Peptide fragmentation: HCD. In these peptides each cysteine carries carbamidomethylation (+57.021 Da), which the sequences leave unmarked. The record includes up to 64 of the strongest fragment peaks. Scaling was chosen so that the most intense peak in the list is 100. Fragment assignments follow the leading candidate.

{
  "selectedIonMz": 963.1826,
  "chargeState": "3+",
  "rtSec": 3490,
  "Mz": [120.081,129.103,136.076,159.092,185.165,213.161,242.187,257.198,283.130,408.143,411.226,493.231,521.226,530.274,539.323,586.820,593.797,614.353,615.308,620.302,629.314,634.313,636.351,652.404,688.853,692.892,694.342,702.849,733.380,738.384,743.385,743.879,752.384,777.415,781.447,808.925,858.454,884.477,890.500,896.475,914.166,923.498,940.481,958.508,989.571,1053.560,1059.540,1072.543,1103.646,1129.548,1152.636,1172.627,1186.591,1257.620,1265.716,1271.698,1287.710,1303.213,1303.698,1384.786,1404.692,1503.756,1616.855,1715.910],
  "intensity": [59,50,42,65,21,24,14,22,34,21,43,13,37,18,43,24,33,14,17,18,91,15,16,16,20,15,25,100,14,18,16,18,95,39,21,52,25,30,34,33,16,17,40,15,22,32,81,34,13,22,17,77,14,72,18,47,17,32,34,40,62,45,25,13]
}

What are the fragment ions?
283.13 -> y2 +YT; 411.23 -> y3 +K; 539.32 -> y4 +K; 652.40 -> y5 +I; 781.45 -> y6 +E; 896.48 -> y7 +D; 1059.54 -> y8 +Y; 530.27 -> y8(2+); 1172.63 -> y9 +L; 586.82 -> y9(2+); 1271.70 -> y10 +V; 636.35 -> y10(2+); 1384.79 -> y11 +L; 692.89 -> y11(2+); 884.48 -> b8; 1072.54 -> b10 +GM; 1186.59 -> b12 +GG; 593.80 -> b12(2+); 1257.62 -> b13 +A; 629.31 -> b13(2+); 1404.69 -> b14 +F; 702.85 -> b14(2+); 1503.76 -> b15 +V; 752.38 -> b15(2+); 1616.86 -> b16 +L; 808.93 -> b16(2+); 1715.91 -> b17 +V; 858.45 -> b17(2+); 1303.21 -> b24(2+); 923.50 -> b9-H2O; 620.30 -> b13-H2O(2+); 694.34 -> b14-NH3(2+); 743.39 -> b15-H2O(2+); 185.17 -> int(VL-CO); 213.16 -> int(VL); 242.19 -> int(IK); 257.20 -> int(KK); 408.14 -> int(YDE); 521.23 -> int(LYDE); 120.08 -> immonium F; 136.08 -> immonium Y; 159.09 -> immonium W

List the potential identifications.
GAWSNVLRGMGGAFVLVLYDEIKKYT (confidence 99%)

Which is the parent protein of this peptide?
ADP/ATP translocase 2 (SLC25A5, P05141), residues 273 to 298.

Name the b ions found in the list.
b8, b10, b12, b13, b14, b15, b16, b17 and b24.

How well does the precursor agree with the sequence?
Taking 963.1774 as the calculated m/z, the error equals +5.5 ppm.

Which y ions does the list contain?
y2, y3, y4, y5, y6, y7, y8, y9, y10 and y11.